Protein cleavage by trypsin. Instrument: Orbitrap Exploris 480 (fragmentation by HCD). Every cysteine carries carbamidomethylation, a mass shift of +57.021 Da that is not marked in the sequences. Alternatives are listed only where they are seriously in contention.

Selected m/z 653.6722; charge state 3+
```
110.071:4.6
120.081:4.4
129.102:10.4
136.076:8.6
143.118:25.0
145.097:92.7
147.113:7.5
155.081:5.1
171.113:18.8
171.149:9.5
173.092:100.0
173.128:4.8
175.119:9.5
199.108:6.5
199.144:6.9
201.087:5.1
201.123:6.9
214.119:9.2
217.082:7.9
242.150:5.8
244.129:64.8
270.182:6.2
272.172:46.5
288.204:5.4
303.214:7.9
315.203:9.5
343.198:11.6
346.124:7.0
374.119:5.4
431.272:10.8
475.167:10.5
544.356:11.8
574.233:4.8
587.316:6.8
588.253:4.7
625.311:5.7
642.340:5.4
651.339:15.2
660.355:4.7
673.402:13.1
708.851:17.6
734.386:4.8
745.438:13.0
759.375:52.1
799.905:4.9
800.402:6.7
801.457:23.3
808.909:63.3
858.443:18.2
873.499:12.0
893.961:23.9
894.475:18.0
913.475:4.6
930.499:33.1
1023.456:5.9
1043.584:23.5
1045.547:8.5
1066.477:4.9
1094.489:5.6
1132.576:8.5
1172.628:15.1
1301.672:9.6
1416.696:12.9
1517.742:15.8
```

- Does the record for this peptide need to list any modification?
  No modification to report.

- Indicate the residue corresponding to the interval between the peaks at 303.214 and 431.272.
  Delta = 128.058; match: glutamine (Q) (residue mass 128.059).

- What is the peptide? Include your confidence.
  * TAAVVTDEELEQELQRK 99%

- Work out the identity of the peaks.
  y1-H2O 129.10, internal AV-CO 143.12, a2 145.10, y1 147.11, b2-H2O 155.08, internal AV 171.11, internal VV-CO 171.15, b2 173.09, internal VT-CO 173.13, internal VV 199.14, internal VT 201.12, internal TD 217.08, internal LQ 242.15, b3 244.13, internal AVV 270.18, y2 303.21, a4 315.20, b4 343.20, internal TDE 346.12, internal DEE 374.12, y3 431.27, internal TDEE 475.17, y4 544.36, y10 2+ 651.34, y5 673.40, y11 2+ 708.85, y12 2+ 759.38, y13-H2O 2+ 799.91, y13-NH3 2+ 800.40, y6 801.46, y13 2+ 808.91, y14 2+ 858.44, y15 2+ 893.96, y7-NH3 913.48, y7 930.50, y8 1043.58, y9 1172.63, y10 1301.67, y11 1416.70, y12 1517.74